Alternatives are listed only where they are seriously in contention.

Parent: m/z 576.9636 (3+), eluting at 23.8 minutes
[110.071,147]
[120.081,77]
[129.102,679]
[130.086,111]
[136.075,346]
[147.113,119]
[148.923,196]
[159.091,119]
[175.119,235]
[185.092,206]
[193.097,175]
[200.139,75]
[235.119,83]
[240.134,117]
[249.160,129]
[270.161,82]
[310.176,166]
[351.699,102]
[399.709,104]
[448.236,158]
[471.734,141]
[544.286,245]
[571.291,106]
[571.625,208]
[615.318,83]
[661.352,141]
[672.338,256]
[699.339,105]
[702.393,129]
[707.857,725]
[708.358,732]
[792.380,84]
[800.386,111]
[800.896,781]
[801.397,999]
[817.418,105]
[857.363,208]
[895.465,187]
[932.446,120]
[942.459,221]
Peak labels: 175.119 [y1 +R], 702.393 [y5], 351.699 [y5^2], 817.418 [y6 +D], 615.318 [y10^2], 672.338 [y11^2 +N], 707.857 [y12^2 +A], 800.896 [y13^2 +W], 800.386 [y6-NH3], 699.339 [y12-NH3^2], 792.380 [y13-NH3^2], 571.291 [precursor-NH3^3], 159.091 [immonium W], 571.625 [precursor-NH3^3+i], 708.358 [y12^2+i], 801.397 [y13^2+i]
Suggested sequence: KWANQQGVDEEIRR (confidence 99%)
PTMs: none | Error: -0.8 ppm | Matched intensity: 54% | Bonds covered: 7 of 13 | Measured neutral mass: 1727.869 Da | Order taken from the database: Q5-V8, E10-R13

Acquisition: The biological source of the sample is Prevotella intermedia ATCC 25611 = DSM 20706. Sample details: strain: ATCC 25611; medium: brain-heart infusion and tryptic soy broth with hemin, vitamin K and cysteine; time: 24 h growth. The digesting enzyme was trypsin. The peptides were measured on Orbitrap Fusion Lumos.